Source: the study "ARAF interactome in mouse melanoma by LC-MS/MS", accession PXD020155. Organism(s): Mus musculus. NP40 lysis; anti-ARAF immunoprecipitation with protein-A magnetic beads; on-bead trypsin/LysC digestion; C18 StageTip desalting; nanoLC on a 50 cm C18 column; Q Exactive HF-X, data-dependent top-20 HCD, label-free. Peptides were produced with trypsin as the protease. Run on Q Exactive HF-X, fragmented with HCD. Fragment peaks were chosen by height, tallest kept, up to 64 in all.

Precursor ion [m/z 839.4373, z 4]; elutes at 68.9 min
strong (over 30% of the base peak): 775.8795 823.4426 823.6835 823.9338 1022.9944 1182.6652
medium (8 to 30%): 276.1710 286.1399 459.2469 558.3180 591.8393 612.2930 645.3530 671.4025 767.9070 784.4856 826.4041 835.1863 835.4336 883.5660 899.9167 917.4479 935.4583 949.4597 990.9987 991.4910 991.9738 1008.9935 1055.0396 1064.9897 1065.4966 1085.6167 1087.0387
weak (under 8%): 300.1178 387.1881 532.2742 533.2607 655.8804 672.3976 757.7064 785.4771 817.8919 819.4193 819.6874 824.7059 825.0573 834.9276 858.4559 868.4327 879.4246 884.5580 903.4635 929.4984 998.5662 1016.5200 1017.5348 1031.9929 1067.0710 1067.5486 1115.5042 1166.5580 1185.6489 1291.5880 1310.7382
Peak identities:
459.2469,y3
558.3180,y4
671.4025,y5
784.4856,y6
883.5660,y7
998.5662,y8
1085.6167,y9
1182.6652,y10
591.8393,y10++
1310.7382,y11
655.8804,y11++
612.2930,b12++
775.8795,b15++
826.4041,b16++
899.9167,b17++
949.4597,b18++
1022.9944,b19++
1087.0387,b20++
817.8919,b16-NH3++
823.4426,precursor-CH4SO++++
834.9276,precursor-H2O++++
835.1863,precursor-NH3++++
276.1710,int. FK
300.1178,int. PSD
835.4336,precursor-NH3++++ isotope
Proposed peptide: ASEPAGGPRREDIVDTM(+15.99)VFKPSDVLLVHFR
Chance of being right: 90%
Competing matches: none found
Elemental formula: C148H236N42O45S | Calculated mass: 3353.7190 Da | Error: +0.3 ppm | Intensity explained: 56% | Bonds covered: 14 of 29 | Precursor neutral mass: 3353.720 Da | Stretches of unproven order: A1-D12, I13-D15, H28-R30